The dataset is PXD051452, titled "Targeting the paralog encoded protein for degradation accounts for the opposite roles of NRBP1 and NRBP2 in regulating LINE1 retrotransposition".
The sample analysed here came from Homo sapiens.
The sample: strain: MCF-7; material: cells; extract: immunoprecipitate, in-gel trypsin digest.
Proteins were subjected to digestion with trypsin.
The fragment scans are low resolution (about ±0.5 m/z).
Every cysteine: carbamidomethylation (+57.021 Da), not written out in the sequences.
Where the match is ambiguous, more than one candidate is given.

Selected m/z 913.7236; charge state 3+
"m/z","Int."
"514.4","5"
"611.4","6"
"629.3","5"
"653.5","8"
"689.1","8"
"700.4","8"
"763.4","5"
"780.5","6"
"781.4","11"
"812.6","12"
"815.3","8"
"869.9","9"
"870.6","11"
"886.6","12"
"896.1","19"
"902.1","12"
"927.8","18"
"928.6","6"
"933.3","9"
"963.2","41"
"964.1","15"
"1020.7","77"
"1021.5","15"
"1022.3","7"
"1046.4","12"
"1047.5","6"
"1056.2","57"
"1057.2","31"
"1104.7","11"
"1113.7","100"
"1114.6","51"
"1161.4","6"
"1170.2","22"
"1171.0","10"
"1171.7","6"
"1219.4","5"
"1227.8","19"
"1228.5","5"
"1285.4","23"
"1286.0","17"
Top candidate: GLDDLDADADDGW[Trp->Kynurenin]AGLHEEVDYSEK [75%]
Assignments: 1113.7 is y20^2, 1020.7 is y18^2, 1056.2 is y19^2, 963.2 is y17^2, 1285.4 is y23^2, 1170.2 is y21^2, 1227.8 is y22^2, 927.8 is y16^2, 812.6 is y14^2, 886.6 is b9, 869.9 is y15^2, 653.5 is y11^2, 815.3 is b8, 700.4 is b7, 689.1 is y12^2, 780.5 is y21^3, 611.4 is b6-H2O, 629.3 is b6, 514.4 is b5